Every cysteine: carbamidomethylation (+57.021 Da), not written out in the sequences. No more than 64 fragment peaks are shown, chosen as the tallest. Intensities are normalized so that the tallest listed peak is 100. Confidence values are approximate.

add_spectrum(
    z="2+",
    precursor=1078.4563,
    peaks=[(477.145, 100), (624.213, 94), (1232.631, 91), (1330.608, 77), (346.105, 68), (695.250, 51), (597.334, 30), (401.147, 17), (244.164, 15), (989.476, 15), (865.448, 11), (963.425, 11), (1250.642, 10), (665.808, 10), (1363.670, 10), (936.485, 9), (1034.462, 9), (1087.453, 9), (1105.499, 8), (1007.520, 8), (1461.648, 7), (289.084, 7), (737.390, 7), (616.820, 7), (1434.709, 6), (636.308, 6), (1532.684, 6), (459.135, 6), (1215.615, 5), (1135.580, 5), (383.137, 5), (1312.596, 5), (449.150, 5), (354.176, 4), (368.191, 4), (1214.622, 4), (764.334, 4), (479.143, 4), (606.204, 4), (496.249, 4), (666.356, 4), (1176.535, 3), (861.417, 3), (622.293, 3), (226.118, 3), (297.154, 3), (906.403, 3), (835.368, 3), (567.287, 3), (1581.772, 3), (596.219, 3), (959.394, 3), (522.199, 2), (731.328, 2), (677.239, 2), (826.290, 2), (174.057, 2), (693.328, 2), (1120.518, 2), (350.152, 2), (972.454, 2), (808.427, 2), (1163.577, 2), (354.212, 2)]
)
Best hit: (ac)-MDGMFAMPGAAAGAAS(ph)PQQPK - 0.99
Theoretical neutral mass: 2154.8938 Da | Precursor mass error: +2.0 ppm | Backbone bonds with an ion: 16 of 20 | Measured neutral mass: 2154.898 Da | Order taken from the database: P8-G9, P17-Q19, P20-K21
Fragment annotation:
244.164 → y2
597.334 → y5
764.334 → y6
835.368 → y7
906.403 → y8
963.425 → y9
1034.462 → y10
1105.499 → y11
1176.535 → y12
1330.608 → y14
665.808 → y14++
1461.648 → y15
731.328 → y15++
1532.684 → y16
174.057 → b1
289.084 → b2
346.105 → b3
477.145 → b4
624.213 → b5
695.250 → b6
826.290 → b7
354.212 → y3-H2O
666.356 → y6-H3PO4
737.390 → y7-H3PO4
808.427 → y8-H3PO4
865.448 → y9-H3PO4
936.485 → y10-H3PO4
1007.520 → y11-H3PO4
1135.580 → y13-H3PO4
1232.631 → y14-H3PO4
1312.596 → y14-H2O
616.820 → y14-H3PO4++
1363.670 → y15-H3PO4
1434.709 → y16-H3PO4
1581.772 → y17-H3PO4
459.135 → b4-H2O
606.204 → b5-H2O
677.239 → b6-H2O
449.150 → a4
596.219 → a5
226.118 → int. PQ
297.154 → int. PGAA
350.152 → int. MFA
354.176 → int. PQQ
368.191 → int. PGAAA

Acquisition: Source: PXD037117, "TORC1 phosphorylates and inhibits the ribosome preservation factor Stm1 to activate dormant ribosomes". The study covers Saccharomyces cerevisiae and Homo sapiens. Sample details: extract: phosphopeptides (Fe(III)-IMAC enrichment). Note that the instrument was Orbitrap Fusion Lumos.